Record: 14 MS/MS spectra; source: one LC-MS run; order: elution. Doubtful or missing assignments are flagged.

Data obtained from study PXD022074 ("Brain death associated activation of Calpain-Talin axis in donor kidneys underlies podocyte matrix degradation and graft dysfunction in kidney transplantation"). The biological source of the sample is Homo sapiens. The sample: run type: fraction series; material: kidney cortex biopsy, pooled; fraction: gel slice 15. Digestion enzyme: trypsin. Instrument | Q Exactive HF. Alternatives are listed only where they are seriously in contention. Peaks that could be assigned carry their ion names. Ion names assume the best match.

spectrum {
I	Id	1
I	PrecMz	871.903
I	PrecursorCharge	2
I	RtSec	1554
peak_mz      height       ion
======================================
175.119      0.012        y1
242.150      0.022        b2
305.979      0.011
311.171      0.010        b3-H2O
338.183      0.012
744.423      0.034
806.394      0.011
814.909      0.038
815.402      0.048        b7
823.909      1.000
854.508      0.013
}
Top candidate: IQSPM[+15.9949]LQ[+0.9840]AQEQC[+57.0215]HR (0.30); alternatively IQSPM[+15.9949]LQAQEQC[+57.0215]HR as its M+1 isotope (0.05); alternatively IQSPM[+15.9949]LQAQ[+0.9840]EQC[+57.0215]HR (0.05); alternatively IQSPM[+15.9949]LQAQEQ[+0.9840]C[+57.0215]HR (0.05)
The extra dalton could be deamidation or an isotope peak.

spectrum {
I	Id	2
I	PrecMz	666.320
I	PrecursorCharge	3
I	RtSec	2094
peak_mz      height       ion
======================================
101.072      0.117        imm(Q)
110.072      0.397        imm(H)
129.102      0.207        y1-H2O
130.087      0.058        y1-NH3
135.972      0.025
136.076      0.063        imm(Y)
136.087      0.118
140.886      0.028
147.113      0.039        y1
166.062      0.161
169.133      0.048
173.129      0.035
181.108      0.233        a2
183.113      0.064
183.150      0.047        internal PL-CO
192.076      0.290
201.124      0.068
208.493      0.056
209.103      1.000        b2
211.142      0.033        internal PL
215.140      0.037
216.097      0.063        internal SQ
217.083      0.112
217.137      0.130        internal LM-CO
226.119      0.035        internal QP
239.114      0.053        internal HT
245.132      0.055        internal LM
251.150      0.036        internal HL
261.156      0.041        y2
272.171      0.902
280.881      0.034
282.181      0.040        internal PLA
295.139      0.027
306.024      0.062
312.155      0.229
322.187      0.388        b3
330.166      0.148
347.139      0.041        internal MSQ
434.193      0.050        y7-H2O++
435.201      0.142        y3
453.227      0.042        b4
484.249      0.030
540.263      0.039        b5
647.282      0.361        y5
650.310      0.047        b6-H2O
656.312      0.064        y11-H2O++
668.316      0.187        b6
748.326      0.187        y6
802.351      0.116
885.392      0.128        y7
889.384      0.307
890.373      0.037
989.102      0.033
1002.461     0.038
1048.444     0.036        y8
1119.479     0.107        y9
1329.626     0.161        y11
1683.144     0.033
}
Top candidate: AHLMSQPLAYHTPDC[+71.0371]NK (0.90)
PTMs: propionamide on C15
Elemental formula: C86H133N25O26S2
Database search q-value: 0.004
Residues whose order the peaks leave open: A1-H2, P7-L8, P13-D14

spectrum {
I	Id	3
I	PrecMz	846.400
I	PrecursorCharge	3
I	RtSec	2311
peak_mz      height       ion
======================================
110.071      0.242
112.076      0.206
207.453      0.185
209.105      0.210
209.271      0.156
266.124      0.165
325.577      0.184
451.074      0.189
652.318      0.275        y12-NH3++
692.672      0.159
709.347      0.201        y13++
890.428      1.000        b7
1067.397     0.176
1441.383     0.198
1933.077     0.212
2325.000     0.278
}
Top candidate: WLADYLQDNPIETSGARC[+57.0215]SSPR as its M+1 isotope (0.40); alternatively WLADYLQDN[+0.9840]PIETSGARC[+57.0215]SSPR (0.15)
The extra dalton could be deamidation or an isotope peak.

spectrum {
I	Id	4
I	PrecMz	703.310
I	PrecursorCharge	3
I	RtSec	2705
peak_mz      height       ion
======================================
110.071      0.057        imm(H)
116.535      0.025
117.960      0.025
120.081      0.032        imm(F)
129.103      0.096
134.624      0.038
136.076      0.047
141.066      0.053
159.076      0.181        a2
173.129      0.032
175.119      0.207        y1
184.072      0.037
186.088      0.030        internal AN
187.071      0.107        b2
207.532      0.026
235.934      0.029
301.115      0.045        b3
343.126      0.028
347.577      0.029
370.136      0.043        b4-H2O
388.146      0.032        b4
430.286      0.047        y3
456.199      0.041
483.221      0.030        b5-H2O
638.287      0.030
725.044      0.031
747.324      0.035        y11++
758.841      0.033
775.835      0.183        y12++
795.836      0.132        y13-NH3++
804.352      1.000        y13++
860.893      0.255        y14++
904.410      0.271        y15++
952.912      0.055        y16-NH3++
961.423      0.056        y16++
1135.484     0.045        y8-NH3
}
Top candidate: N[+0.9840]ANSLGGGFHC[+57.0215]WTC[+57.0215]DVRR (0.85)
PTMs: deamidation on N1, carbamidomethylation on C11 and carbamidomethylation on C14
Elemental formula: C87H130N30O28S2
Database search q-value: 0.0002
Residues whose order the peaks leave open: N1-A2, G8-D15, V16-R17

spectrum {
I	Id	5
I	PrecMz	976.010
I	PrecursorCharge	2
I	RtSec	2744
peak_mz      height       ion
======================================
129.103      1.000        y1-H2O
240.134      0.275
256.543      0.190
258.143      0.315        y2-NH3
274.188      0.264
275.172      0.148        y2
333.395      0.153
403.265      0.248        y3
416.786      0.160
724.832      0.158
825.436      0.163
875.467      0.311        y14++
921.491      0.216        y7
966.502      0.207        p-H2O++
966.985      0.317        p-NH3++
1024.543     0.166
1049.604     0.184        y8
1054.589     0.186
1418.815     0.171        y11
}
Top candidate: EATTEQQLKELFEKQK as its M+1 isotope (0.85)
PTMs: none
Elemental formula: C85H140N22O30
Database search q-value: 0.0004
Residues whose order the peaks leave open: E1-A2, T3-E5, Q6-L8, E10-E13, Q15-K16

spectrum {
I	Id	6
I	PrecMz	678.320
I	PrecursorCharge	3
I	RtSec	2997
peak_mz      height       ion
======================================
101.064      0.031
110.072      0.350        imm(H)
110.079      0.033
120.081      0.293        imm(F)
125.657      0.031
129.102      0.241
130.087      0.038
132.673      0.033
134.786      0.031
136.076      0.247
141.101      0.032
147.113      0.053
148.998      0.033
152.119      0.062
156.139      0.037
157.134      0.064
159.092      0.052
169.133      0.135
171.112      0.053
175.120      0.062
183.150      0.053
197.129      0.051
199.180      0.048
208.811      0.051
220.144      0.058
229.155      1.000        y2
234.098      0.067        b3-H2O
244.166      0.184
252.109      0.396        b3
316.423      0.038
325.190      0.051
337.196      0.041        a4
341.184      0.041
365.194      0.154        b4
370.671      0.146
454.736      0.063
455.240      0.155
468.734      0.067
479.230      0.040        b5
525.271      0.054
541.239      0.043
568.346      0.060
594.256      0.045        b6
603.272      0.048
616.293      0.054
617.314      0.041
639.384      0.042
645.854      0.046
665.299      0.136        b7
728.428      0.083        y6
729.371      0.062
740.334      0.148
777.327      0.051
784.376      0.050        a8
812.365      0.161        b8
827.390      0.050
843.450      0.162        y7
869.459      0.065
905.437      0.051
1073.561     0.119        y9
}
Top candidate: GGHINDAFM[+15.9949]TEDERLTPL as its M+1 isotope (0.99)
PTMs: oxidation on M9
Elemental formula: C86H134N24O31S
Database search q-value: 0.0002
Residues whose order the peaks leave open: G1-H3, T10-E11, E13-T16, P17-L18

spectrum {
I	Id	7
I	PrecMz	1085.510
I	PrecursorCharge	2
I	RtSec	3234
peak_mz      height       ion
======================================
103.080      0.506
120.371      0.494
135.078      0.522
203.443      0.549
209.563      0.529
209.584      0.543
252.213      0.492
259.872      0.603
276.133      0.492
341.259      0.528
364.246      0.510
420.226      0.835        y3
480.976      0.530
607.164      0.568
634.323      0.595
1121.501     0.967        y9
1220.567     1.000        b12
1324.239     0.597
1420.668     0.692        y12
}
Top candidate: LC[+57.0215]GSGFQSIVNGC[+57.0215]QEIC[+71.0371]VK (0.35)

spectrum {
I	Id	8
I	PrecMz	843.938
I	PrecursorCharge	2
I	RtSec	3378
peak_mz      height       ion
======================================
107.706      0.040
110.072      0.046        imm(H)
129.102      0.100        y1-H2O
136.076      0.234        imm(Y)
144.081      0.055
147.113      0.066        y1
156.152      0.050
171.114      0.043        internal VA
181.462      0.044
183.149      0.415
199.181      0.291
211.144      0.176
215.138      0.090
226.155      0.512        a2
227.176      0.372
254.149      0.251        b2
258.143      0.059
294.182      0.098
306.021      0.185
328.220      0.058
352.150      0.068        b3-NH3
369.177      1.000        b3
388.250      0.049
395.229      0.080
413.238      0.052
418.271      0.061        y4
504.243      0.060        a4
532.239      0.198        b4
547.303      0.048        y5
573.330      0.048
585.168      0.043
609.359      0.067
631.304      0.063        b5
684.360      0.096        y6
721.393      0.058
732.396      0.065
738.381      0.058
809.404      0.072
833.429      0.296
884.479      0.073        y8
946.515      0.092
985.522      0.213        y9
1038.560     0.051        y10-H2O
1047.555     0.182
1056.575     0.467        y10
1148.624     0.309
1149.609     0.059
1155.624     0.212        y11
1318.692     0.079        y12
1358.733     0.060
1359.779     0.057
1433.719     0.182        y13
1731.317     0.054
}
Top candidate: [+26.0157]-NLDYVATSIHEAVTK (0.80)

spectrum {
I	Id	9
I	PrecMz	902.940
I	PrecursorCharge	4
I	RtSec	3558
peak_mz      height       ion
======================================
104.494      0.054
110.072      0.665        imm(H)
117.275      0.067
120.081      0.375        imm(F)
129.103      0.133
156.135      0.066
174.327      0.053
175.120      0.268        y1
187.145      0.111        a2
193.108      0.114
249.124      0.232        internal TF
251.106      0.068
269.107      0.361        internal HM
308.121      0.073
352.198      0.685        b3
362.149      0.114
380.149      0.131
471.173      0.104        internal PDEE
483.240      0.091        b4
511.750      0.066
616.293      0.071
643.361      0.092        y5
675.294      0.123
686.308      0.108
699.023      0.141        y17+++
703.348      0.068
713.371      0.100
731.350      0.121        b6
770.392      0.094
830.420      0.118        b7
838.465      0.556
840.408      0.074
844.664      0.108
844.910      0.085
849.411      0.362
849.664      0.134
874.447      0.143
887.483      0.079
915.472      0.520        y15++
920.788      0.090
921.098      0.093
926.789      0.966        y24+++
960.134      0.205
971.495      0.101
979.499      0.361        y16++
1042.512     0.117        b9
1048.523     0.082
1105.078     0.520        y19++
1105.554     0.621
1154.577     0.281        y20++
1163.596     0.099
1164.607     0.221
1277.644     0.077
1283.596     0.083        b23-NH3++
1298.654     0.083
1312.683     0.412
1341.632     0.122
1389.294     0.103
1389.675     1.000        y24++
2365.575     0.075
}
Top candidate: TIHMTFVPDEEVGGHQGMELFVQRPEFHALR as its M+1 isotope (0.70); alternatively TIHMTFVPDEEVGGHQ[+0.9840]GMELFVQRPEFHALR (0.10)
The extra dalton could be deamidation or an isotope peak.

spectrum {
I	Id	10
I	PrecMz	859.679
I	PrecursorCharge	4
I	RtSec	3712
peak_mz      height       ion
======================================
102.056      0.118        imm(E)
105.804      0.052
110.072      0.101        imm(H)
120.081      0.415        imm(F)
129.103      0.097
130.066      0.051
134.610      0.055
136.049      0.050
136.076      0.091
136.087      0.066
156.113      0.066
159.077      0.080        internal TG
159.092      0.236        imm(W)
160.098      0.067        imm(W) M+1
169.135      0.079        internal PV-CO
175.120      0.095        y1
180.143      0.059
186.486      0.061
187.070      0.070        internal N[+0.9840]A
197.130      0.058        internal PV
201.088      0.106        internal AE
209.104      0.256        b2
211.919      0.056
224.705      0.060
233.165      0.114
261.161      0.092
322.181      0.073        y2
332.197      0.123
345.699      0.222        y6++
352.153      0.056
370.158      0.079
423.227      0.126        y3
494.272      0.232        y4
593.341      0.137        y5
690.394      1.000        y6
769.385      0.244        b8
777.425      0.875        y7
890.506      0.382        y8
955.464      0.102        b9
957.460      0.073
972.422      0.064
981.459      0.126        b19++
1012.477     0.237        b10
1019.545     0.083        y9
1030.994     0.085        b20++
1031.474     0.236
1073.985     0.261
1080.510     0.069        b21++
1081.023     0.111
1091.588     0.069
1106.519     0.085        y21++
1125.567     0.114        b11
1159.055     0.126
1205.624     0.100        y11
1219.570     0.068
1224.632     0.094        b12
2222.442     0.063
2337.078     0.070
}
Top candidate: AHTTSTGLWGLVNN[+0.9840]AGHNEVVADAELSPVATFR (0.35); alternatively AHTTSTGLWGLVNNAGHN[+0.9840]EVVADAELSPVATFR (0.30); alternatively AHTTSTGLWGLVN[+0.9840]NAGHNEVVADAELSPVATFR (0.30)
The doubt is over which residue is modified.

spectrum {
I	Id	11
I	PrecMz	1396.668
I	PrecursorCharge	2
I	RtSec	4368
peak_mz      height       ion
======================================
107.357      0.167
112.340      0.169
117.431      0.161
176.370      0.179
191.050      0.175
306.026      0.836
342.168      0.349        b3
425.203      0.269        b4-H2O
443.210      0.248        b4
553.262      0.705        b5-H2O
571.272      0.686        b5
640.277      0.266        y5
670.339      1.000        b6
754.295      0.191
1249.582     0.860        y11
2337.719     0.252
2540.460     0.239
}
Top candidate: [+42.0106]-IDATQVEVNPFGETPEGQVVC[+57.0215]FDAK (0.40)

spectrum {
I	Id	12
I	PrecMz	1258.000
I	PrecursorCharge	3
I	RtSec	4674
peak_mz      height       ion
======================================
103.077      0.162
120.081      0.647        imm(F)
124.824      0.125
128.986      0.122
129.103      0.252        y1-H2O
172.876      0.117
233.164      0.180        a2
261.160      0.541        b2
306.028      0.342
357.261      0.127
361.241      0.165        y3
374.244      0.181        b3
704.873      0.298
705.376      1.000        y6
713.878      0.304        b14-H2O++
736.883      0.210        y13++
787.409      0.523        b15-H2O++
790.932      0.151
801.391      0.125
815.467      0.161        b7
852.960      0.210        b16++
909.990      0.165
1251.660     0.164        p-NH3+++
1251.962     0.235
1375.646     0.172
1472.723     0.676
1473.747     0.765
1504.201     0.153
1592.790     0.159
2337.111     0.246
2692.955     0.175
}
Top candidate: LFIVDARPAMAATSFILMTTFPNKELADESQTLK as its M+2 isotope (0.50); alternatively LFIVDARPAMAATSFILMTTFPN[+0.9840]KELADESQTLK as its M+1 isotope (0.10)
The extra dalton could be deamidation or an isotope peak.

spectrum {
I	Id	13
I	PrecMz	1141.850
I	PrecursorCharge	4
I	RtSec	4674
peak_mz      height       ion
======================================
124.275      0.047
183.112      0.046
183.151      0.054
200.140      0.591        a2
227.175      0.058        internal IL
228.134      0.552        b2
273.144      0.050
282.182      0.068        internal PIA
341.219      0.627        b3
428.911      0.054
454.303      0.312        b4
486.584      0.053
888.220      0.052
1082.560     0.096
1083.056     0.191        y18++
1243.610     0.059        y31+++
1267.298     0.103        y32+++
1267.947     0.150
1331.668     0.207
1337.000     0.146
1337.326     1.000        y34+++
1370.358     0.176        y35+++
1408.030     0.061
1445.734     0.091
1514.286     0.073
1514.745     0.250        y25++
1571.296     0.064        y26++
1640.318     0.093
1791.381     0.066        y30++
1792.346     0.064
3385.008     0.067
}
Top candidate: NILLVPIAFTSDHIETLYELDIEYSQVLAKEC[+57.0215]GVEN[+0.9840]IRR as its M+2 isotope (0.60); alternatively NILLVPIAFTSDHIETLYELDIEYSQ[+0.9840]VLAKEC[+57.0215]GVENIRR as its M+2 isotope (0.25)

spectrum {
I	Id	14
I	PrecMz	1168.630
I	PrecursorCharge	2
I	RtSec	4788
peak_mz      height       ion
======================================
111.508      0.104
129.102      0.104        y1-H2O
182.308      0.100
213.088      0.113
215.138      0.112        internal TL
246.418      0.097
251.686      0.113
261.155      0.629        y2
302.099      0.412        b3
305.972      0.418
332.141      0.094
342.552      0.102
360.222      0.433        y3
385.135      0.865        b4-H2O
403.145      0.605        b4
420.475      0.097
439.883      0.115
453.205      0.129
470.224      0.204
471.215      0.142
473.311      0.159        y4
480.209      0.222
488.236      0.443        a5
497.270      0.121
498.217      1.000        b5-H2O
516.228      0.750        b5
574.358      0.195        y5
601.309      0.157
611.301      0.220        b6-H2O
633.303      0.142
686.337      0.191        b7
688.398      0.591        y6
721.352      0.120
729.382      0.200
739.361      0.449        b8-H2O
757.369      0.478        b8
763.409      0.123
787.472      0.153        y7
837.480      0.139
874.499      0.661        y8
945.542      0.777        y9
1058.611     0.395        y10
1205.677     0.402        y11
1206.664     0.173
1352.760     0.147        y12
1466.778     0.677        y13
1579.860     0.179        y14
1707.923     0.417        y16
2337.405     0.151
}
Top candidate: N[+0.9840]GETLLGAINFFIASVNTLVNK (0.99)
PTMs: deamidation on N1
Elemental formula: C106H170N26O33
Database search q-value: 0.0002
Residues whose order the peaks leave open: N1-E3, N21-K22